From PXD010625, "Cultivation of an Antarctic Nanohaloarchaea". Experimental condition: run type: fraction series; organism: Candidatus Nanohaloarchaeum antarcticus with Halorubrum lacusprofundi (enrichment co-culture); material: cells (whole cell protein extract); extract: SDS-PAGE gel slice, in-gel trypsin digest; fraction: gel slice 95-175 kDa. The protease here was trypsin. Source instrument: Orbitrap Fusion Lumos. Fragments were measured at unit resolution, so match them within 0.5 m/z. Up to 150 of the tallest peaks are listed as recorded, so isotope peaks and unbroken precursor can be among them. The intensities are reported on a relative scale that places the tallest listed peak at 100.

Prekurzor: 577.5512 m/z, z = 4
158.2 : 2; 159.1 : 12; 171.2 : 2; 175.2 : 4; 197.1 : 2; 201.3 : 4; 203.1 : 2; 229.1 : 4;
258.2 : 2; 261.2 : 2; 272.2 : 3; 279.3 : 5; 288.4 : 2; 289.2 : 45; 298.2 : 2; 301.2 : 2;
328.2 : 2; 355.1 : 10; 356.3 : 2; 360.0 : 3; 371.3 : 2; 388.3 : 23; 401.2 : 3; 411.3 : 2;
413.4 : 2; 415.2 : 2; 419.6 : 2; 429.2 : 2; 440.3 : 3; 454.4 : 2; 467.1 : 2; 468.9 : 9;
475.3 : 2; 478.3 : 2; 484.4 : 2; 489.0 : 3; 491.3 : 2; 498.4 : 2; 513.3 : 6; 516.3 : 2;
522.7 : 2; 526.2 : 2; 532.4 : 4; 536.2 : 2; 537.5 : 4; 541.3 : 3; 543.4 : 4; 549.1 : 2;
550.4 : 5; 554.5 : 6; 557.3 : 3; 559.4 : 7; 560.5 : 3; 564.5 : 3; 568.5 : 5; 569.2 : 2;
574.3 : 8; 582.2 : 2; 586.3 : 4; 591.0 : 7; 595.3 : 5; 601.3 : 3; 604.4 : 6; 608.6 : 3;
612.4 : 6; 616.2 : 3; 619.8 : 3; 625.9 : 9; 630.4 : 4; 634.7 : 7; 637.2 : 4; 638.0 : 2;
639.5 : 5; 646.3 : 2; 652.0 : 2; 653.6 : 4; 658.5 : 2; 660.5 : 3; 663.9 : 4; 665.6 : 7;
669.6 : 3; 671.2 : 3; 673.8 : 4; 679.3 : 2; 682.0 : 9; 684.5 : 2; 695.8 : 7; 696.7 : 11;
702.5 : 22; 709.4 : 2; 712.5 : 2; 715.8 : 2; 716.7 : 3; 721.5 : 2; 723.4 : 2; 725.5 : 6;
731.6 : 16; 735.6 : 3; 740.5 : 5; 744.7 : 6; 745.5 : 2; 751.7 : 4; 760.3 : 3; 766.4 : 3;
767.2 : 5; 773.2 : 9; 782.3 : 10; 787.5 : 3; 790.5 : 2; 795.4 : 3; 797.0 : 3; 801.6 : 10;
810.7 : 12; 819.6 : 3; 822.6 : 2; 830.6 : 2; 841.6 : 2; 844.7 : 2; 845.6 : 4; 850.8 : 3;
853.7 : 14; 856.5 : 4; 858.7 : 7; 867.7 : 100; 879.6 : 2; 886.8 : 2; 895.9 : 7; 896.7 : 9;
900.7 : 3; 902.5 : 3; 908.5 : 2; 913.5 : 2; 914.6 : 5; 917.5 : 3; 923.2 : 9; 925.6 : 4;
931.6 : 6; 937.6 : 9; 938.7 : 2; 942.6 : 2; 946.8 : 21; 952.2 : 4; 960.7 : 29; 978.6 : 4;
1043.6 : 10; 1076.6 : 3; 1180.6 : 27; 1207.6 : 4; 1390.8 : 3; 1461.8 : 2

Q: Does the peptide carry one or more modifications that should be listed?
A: Modifications to report: none.

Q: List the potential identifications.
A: SDVLTERLEHPIATGNWVGGR
Match confidence: secure, 99%

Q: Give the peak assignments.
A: 159.1 (immonium W); 289.2 (y3); 371.3 (y4-NH3); 388.3 (y4); 415.2 (b4); 516.3 (b5); 557.3 (y5-NH3); 564.5 (y11++); 574.3 (y5); 702.5 (y19+++); 731.6 (b13++); 773.2 (b14-H2O++); 782.3 (b14++); 801.6 (b15-H2O++ or b7); 810.7 (b15++); 867.7 (b16++); 896.7 (y16++); 914.6 (b8); 917.5 (y9); 960.7 (b17++); 1043.6 (b9); 1180.6 (b10); 1390.8 (b12); 1461.8 (b13)